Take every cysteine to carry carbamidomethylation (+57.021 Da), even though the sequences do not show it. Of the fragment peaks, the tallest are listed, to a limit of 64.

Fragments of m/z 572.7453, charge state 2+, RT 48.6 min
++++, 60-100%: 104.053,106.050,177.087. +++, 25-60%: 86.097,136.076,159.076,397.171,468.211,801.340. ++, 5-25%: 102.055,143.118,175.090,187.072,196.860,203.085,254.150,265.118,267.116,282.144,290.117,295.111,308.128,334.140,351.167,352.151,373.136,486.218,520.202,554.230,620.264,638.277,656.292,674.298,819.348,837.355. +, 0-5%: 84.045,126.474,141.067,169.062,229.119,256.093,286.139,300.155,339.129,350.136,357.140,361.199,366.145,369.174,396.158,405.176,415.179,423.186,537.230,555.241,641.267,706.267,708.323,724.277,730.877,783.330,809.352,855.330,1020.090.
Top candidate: EGIDASTYMAS (99%)
Mods: none
Elemental formula: C47H73N11O20S
Error: +0.6 ppm
Share of listed intensity explained: 80%
Protein: ATP-dependent RNA helicase SUB2 (SMACR_05233, A0A8S8ZT97)
Residues: 424-434
Neutral mass: 1143.476 Da
Explained peaks:
m/z 104.053: immonium M
m/z 177.087: y2
m/z 106.050: y1
m/z 136.076: immonium Y
m/z 86.097: immonium L/I
m/z 468.211: b5-H2O
m/z 159.076: a2
m/z 397.171: b4-H2O
m/z 203.085: internal-MA
m/z 656.292: b7-H2O
m/z 819.348: b8-H2O
m/z 837.355: b8
m/z 187.072: b2
m/z 290.117: y3-H2O
m/z 334.140: internal-STY-H2O
m/z 175.090: internal-MA-CO
m/z 674.298: b7
m/z 486.218: b5
m/z 265.118: internal-TY
m/z 267.116: internal-YM-CO
m/z 282.144: b3-H2O
m/z 554.230: y5-H2O
m/z 352.151: internal-STY
m/z 295.111: internal-YM
m/z 308.128: y3
m/z 102.055: a1
m/z 84.045: immonium E-H2O
m/z 415.179: b4
m/z 396.158: internal-TYM
m/z 300.155: b3
m/z 229.119: internal-ID
m/z 366.145: internal-YMA
m/z 169.062: b2-H2O
m/z 555.241: b6-H2O
m/z 641.267: y6-H2O
m/z 286.139: internal-GID
m/z 423.186: internal-ASTY

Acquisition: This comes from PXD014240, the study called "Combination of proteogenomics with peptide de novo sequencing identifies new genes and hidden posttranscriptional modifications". Source organism: Sordaria macrospora. Digest: trypsin.